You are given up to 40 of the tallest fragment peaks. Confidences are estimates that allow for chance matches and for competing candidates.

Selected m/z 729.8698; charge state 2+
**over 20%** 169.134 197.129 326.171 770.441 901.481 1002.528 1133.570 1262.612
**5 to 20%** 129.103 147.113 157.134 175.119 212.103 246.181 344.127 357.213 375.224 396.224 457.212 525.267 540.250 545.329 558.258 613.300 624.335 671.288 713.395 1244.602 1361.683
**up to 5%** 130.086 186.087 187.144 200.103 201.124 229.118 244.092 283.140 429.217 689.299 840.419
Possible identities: {"PVEMTMPQGIEVK": 0.99}
Modified residues: none
Calculated mass: 1457.7258 Da
Mass error: -0.5 ppm
Explained intensity: 91%
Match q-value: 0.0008
From protein: Large ribosomal subunit protein uL6 (rplF, P73306)
Measured neutral mass: 1457.725 Da
Order taken from the database: P7-Q8, G9-I10
Peak assignments:
| m/z | ion |
|---|---|
| 129.103 | y1-H2O |
| 130.086 | y1-NH3 |
| 147.113 | y1 |
| 169.134 | a2 |
| 186.087 | int. QG |
| 197.129 | b2 |
| 201.124 | int. VE-CO |
| 229.118 | int. VE |
| 246.181 | y2 |
| 283.140 | int. PQG |
| 326.171 | b3 |
| 357.213 | y3-H2O |
| 375.224 | y3 |
| 396.224 | int. PQGI |
| 429.217 | a4 |
| 457.212 | b4 |
| 525.267 | int. PQGIE |
| 540.250 | b5-H2O |
| 545.329 | y5 |
| 558.258 | b5 |
| 624.335 | int. PQGIEV |
| 671.288 | b6-H2O |
| 689.299 | b6 |
| 770.441 | y7 |
| 901.481 | y8 |
| 1002.528 | y9 |
| 1133.570 | y10 |
| 1244.602 | y11-H2O |
| 1262.612 | y11 |
| 1361.683 | y12 |

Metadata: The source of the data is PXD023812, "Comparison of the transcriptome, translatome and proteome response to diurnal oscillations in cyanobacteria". Species of origin: Synechocystis sp. PCC 6803 substr. GT-I. Bead-beating lysis in 8 M urea/TEAB, DTT/CAA reduction-alkylation, Lys-C then trypsin digestion, C18 Sep-Pak cleanup; nanoLC on 50 cm C18 column, 90 min gradient, Q Exactive HF data-dependent Top 8 acquisition. Sample conditions: strain: PCC 6803 substrain GT-I; material: cells; medium: BG-11; setting: turbidostat photobioreactor, artificial day-night light regime, 7% CO2. Enzyme: trypsin. MS/MS on Q Exactive HF, fragmentation by HCD.